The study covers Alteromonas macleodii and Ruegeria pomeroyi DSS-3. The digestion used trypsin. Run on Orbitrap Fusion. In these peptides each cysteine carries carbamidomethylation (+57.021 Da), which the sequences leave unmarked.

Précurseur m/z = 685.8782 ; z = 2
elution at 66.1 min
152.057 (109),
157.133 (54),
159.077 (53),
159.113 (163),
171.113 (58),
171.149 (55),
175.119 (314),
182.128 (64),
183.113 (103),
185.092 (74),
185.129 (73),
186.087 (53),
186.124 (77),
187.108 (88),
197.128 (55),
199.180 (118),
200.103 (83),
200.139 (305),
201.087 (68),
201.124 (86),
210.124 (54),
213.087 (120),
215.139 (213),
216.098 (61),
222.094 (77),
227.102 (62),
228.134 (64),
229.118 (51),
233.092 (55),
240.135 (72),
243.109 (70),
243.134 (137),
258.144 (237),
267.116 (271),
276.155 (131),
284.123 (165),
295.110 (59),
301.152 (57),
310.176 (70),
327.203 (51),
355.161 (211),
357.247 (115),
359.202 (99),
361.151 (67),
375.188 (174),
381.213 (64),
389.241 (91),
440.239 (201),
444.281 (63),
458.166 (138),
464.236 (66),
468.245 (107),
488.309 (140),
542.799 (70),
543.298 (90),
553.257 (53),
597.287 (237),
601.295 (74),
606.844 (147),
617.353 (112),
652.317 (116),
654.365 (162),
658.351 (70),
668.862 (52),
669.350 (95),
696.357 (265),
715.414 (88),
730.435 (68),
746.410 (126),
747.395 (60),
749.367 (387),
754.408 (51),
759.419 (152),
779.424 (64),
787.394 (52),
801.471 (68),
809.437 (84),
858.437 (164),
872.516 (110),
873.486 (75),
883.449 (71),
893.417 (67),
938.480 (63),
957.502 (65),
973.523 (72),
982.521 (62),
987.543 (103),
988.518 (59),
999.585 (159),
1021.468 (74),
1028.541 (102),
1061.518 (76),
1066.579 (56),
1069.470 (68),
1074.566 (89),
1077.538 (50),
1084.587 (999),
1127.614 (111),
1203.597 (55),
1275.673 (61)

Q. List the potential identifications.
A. {"SAKPDAAIEVLEK": "confident"}

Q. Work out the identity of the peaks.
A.
  159.08 b2+
  258.14 y2-H2O+
  276.16 y2+
  284.12 int(PDA)
  355.16 int(PDAA)
  389.24 y3+
  468.25 int(PDAAI)
  488.31 y4+
  542.80 y10++
  543.30 y10++ 13C
  553.26 b6-NH3+
  597.29 int(PDAAIE)
  606.84 y11++
  617.35 y5+
  730.44 y6+
  754.41 b8+
  801.47 y7+
  872.52 y8+
  883.45 b9+
  982.52 b10+
  987.54 y9+
  1066.58 y10-H2O+
  1084.59 y10+

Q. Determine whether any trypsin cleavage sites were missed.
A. Zero.